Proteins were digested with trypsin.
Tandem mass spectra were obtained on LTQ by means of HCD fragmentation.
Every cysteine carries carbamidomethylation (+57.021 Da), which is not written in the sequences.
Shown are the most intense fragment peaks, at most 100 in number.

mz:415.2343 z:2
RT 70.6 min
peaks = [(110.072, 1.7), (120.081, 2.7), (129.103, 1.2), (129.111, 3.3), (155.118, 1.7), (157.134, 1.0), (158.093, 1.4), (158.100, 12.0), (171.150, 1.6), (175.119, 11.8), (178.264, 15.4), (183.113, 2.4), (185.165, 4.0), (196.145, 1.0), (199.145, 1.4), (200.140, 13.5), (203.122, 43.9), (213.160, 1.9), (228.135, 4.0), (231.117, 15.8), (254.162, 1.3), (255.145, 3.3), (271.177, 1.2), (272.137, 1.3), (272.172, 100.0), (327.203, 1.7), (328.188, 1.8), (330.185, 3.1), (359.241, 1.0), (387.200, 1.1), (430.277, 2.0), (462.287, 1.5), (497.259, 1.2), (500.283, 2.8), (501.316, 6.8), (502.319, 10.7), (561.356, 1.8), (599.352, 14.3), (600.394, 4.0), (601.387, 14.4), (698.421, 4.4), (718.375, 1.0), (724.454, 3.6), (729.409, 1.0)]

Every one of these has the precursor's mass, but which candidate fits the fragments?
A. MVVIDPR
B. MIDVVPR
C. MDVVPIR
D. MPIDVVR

Candidate A: MVVIDPR.

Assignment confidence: high
Assigned peaks: 158.09 is y1-NH3+, 171.15 is int(VV-CO), 175.12 is y1+, 185.17 is int(VI-CO), 199.15 is int(VV), 203.12 is a2+, 213.16 is int(VI), 231.12 is b2+, 254.16 is y2-H2O+, 255.15 is y2-NH3+, 272.17 is y2+, 328.19 is int(VID), 330.19 is b3+, 387.20 is y3+, 500.28 is y4+, 599.35 is y5+, 698.42 is y6+